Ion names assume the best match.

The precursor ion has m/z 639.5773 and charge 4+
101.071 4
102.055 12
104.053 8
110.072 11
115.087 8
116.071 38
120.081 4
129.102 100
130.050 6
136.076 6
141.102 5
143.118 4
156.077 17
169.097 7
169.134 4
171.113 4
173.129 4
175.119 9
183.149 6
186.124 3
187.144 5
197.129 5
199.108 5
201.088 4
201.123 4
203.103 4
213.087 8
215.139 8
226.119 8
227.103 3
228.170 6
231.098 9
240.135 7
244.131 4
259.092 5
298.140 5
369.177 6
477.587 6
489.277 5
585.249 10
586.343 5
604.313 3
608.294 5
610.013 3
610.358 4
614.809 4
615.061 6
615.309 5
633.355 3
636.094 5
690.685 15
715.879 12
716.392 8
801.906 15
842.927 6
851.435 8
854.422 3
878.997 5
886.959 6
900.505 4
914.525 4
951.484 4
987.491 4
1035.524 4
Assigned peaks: 175.119 y1+ | 489.277 y4+ | 604.313 y5+ | 715.879 y11++ | 477.587 y11+++ | 801.906 y13++ | 851.435 y14++ | 886.959 y15++ | 951.484 y16++ | 1035.524 y18++ | 690.685 y18+++ | 614.809 y21++++ | 228.170 b2+ | 854.422 b8+ | 842.927 y14-NH3++ | 102.055 Imm-E | 615.061 y21++++ 13C | 615.309 y21++++ 13C2
ID: VKEEPAEAVGDWRKNIEDKADR [90%]
Molecular formula: C109H175N33O38
Error: +1.0 ppm
Share of listed intensity explained: 25%
Bonds covered: 11 of 21
Source protein: Troponin I (B9VJM2)
Residues: 143-164
Measured neutral mass: 2554.280 Da
Stretches of unproven order: P5-A6, G10-D11, W12-E17, K19-D21

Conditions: Source species: Siniperca chuatsi. The study profiles the peptidome of Chouguiyu, a traditional fermented mandarin fish, after 0, 4 and 8 days of fermentation, with three samples per time point. It aims to identify ACE inhibitory peptides, their precursor proteins, and the microbes whose proteases may form them. Conditions of this sample: material: fermented fish (Chouguiyu); treatment: spontaneous fermentation; time: 8 days fermentation; extract: peptide extract (0.01 M HCl, ethanol deproteinised). Take into account that no protease digestion was applied to these peptides. MS/MS on Q Exactive HF, fragmentation by HCD.